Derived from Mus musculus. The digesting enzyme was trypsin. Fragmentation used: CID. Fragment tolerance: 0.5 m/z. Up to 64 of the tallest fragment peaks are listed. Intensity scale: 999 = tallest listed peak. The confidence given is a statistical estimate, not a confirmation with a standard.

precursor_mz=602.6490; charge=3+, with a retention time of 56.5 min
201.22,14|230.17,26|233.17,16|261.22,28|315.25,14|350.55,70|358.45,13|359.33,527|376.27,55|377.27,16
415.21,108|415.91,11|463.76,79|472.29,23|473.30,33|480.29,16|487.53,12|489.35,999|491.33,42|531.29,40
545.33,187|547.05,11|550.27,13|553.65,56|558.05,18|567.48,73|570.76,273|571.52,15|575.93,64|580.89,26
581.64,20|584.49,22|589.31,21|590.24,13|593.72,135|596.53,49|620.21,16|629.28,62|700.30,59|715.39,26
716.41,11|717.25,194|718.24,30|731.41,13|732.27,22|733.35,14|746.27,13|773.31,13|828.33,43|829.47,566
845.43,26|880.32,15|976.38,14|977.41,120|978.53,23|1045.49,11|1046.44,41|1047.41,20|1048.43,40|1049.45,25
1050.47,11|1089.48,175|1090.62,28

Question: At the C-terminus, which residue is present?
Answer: The residue is lysine (K).

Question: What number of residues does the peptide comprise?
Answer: 13 residues.

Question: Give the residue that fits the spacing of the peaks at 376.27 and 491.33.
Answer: The two peaks differ by 115.06; this matches aspartate (D), residue mass 115.03.

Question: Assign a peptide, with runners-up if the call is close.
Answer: [TMT6plex]-AADAAAEPYPEDK[TMT6plex]
Confidence in the match: 0.99

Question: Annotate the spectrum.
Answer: 376.27 (y1+); 491.33 (y2+); 717.25 (y4+); 359.33 (y4++); 977.41 (y6+); 489.35 (y6++); 553.65 (y7++); 589.31 (y8++); 629.28 (b5+); 829.47 (b7+); 415.21 (b7++); 463.76 (b8++); 1089.48 (b9+); 545.33 (b9++); 593.72 (b10++); 473.30 (y2-H2O+); 377.27 (y1+ 13C); 718.24 (y4+ 13C); 978.53 (y6+ 13C); 1090.62 (b9+ 13C)